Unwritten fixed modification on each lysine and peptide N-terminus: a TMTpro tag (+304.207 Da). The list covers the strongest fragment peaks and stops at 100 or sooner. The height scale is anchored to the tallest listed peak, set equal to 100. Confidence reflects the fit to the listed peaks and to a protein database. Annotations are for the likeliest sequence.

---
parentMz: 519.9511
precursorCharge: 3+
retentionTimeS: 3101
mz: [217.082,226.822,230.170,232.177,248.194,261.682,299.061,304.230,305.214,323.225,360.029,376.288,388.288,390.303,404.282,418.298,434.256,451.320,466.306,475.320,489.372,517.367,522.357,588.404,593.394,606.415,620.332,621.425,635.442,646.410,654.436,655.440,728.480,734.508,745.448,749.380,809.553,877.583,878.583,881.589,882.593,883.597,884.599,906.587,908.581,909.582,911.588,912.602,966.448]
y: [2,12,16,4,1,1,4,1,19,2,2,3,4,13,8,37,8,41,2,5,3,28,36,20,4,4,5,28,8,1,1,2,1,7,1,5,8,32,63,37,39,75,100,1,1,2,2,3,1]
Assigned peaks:
mz,ion
451.320,y1
522.357,y2
305.214,tag ion
434.256,b1
620.332,b2
749.380,b3
593.394,y3
261.682,y2(2+)
Possible sequences:
- EWESEAAK - high, 90%
Molecular formula: C57[13C]14H110N12[15N]4O22
Calculated monoisotopic mass: 1556.8332 Da
Mass error: -1.1 ppm
Matched intensity: 17%
Cleavages seen: 6 of 7
Protein: Cell division inhibitor SULA (sulA, Q6ML18)
Residues: 145-152
Organism: Bdellovibrio bacteriovorus
Observed mass: 1556.831 Da

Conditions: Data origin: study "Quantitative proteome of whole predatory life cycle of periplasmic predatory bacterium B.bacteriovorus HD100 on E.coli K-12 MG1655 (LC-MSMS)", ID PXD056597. Species: Bdellovibrio bacteriovorus HD100. The study measures the proteome of the predatory bacterium Bdellovibrio bacteriovorus HD100 across its whole predatory life cycle on Escherichia coli K-12 MG1655 prey, sampling from 15 min to 7 h after mixing, plus attack-phase predator and prey-only controls. Each biological replicate (five in total) was TMTpro 18-plex labelled with a pooled reference, then fractionated at high pH before LC-MS/MS. Sample details: strain: HD100 and K-12 MG1655; material: cell pellet; genotype: wild type; medium: Ca/HEPES buffer. The digestion used trypsin. MS/MS acquired on Orbitrap Fusion Lumos.